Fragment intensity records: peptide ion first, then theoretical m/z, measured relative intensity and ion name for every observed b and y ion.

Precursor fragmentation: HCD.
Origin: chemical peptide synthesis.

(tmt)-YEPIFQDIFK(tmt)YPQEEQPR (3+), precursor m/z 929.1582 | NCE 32
393.234	33	b1
400.230	17	y3
522.276	67	b2
529.273	17	y4
732.413	33	b4
775.912	17	y10 2+
832.454	100	y11 2+
870.492	50	b10 2+
883.427	50	y7
952.024	50	b11 2+
1046.490	17	y8
1122.567	33	b7
1132.599	50	y16 2+

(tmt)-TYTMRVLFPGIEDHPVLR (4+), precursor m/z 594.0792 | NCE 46
175.119	61	y1
242.666	7	y4 2+
288.203	17	y2
331.218	8	b1
387.271	21	y3
441.739	23	b5 2+
484.324	100	y4
491.273	10	b6 2+
494.281	7	b2
547.815	24	b7 2+
595.329	15	b3
621.383	48	y5
669.876	7	b9 2+
698.386	38	b10 2+
726.369	7	b4
736.410	7	y6
865.453	28	y7
876.963	6	b13 2+
1241.691	4	b8

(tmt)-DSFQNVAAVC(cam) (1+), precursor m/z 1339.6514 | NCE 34
179.048	4	y1
278.117	3	y2
345.197	29	b1
432.229	30	b2
579.298	31	b3
707.356	48	b4
821.399	100	b5
920.468	49	b6
991.505	46	b7
1062.542	26	b8
1161.610	7	b9

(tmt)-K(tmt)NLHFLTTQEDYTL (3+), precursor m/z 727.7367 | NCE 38
132.102	9	y1
233.150	26	y2
294.218	1	b1 2+
351.239	5	b2 2+
407.781	15	b3 2+
476.311	100	b4 2+
549.845	78	b5 2+
587.428	3	b1
606.387	52	b6 2+
656.911	21	b7 2+
701.471	5	b2
707.435	9	b8 2+
771.464	7	b9 2+
814.555	6	b3
835.985	4	b10 2+
893.499	20	b11 2+
951.614	6	b4
1098.682	2	b5

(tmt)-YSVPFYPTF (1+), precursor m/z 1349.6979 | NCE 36
166.086	3	y1
267.134	6	y2
364.187	13	y3
393.234	27	b1
480.266	100	b2
527.250	7	y4
579.334	49	b3
676.387	7	b4
823.455	19	b5
986.518	4	b6